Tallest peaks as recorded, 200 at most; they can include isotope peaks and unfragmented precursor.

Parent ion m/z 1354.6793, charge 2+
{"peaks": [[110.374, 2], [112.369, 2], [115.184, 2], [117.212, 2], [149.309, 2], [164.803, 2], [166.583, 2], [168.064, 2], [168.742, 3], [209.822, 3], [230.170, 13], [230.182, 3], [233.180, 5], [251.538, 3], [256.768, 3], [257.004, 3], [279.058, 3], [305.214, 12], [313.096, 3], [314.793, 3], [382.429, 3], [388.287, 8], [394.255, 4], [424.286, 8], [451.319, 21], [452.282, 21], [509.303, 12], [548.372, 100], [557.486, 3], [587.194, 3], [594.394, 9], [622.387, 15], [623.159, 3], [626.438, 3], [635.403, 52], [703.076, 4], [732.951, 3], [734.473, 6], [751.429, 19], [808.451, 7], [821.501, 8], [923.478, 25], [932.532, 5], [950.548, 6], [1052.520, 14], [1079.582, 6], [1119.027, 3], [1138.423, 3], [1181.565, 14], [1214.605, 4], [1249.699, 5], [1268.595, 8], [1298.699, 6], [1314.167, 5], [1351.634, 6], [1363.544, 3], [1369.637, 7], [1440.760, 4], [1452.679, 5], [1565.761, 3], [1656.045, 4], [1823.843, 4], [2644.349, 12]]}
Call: [TMTpro]-FGLEGDEESTM[Oxidation]LEESVSPK[TMTpro] (99%)
Modifications: a TMTpro tag on the N-terminus, oxidation on M11 and a TMTpro tag on K19
Elemental formula: C104[13C]14H188N22[15N]4O43S
Theoretical neutral mass: 2707.3395 Da
Error: +1.7 ppm
Matched intensity: 74%
Bond coverage: 17 of 18
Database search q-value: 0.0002
Organism: Mus musculus
Measured neutral mass: 2707.344 Da
Order not fixed by the main ion series: M11-L12
Fragment ions:
| m/z | ion |
|---|---|
| 548.372 | y2 |
| 635.403 | y3 |
| 923.478 | b6 |
| 451.319 | y1 |
| 452.282 | b1 |
| 751.429 | b4 |
| 622.387 | b3 |
| 1181.565 | b8 |
| 1052.520 | b7 |
| 509.303 | b2 |
| 305.214 | cleaved tag |
| 594.394 | a3 |
| 424.286 | a1 |
| 821.501 | y5 |
| 1268.595 | b9 |
| 1369.637 | b10 |
| 808.451 | b5 |
| 950.548 | y6 |
| 734.473 | y4 |
| 1079.582 | y7 |
| 1351.634 | b10-H2O |
| 1452.679 | b11-CH4SO |
| 932.532 | y6-H2O |
| 1440.760 | y10 |
| 1823.843 | b14-CH4SO |
| 1565.761 | b12-CH4SO |

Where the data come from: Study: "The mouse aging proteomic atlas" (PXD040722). Organism: Mus musculus. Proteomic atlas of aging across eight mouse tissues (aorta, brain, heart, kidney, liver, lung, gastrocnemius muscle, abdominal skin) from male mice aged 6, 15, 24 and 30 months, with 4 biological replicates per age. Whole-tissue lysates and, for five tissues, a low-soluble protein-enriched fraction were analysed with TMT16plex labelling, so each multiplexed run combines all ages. Sample conditions: strain: C57BL/6J; genotype: wild type; mixed in run: ages 6, 15, 24 and 30 months. The enzyme used for digestion was trypsin. Data were collected on Orbitrap Fusion Lumos.